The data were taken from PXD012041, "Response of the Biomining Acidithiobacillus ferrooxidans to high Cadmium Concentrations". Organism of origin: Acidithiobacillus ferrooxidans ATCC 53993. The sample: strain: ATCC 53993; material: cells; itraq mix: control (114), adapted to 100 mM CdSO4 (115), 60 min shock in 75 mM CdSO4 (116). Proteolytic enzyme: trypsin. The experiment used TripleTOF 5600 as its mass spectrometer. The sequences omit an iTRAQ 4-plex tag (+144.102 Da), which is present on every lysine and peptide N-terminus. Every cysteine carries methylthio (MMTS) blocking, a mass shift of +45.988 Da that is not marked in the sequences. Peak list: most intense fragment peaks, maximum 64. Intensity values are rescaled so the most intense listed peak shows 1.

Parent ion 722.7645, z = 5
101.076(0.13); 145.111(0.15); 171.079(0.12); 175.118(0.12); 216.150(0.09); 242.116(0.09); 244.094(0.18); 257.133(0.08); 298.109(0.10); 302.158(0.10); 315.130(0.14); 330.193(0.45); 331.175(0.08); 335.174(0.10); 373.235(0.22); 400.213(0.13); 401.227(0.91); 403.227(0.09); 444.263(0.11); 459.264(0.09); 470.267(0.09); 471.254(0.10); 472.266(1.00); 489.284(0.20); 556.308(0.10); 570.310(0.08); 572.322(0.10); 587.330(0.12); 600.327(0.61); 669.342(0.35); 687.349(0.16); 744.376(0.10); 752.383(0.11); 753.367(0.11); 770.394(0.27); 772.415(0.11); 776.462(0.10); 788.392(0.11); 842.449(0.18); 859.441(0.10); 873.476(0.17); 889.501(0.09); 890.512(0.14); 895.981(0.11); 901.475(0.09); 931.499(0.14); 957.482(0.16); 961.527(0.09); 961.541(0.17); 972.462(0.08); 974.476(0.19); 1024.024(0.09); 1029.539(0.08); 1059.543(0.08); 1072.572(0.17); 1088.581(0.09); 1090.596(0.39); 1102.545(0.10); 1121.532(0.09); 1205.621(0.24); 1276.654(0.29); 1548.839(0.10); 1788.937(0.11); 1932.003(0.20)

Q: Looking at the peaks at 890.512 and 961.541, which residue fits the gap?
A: A difference of 71.029 is observed; it matches alanine (A), residue mass 71.037.

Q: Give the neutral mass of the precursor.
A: Neutral mass = 5 × (m/z − 1.00728) = 3608.786 Da.

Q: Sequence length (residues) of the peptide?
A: Residues: 31.

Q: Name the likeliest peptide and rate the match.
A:
* ANAAQSTADQAMSTANAANQKADEANTKVER [99%]

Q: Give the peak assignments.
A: y1 (175.118), b1 (216.150), internal-DQ (244.094), internal-ADQ (315.130), b2 (330.193), a3 (373.235), b3 (401.227), y3 (403.227), internal-KAD (459.264), b4 (472.266), a5 (572.322), internal-QKAD (587.330), b5 (600.327), b6-H2O (669.342), b6 (687.349), b7-H2O (770.394), y5 (776.462), b7 (788.392), b8 (859.441), y6-NH3 (873.476), y6 (890.512), y13(2+) (895.981), y14(2+) (931.499), y7 (961.541), b9 (974.476), y16(2+) (1024.024), y17(2+) (1059.543), y8-H2O (1072.572), y8 (1090.596), b10 (1102.545), y9 (1205.621), y10 (1276.654), y11 (1548.839)

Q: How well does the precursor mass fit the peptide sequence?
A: m/z calculated: 722.7636. Resulting error: +1.3 ppm.

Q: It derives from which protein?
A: Lipoprotein (DN052_10385, A0A2W1KNB7), residues 63 to 93.

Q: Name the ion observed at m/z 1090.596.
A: The peak at m/z 1090.596 is assigned to y8, which represents the last 8 residues (EANTKVER), charge 1+.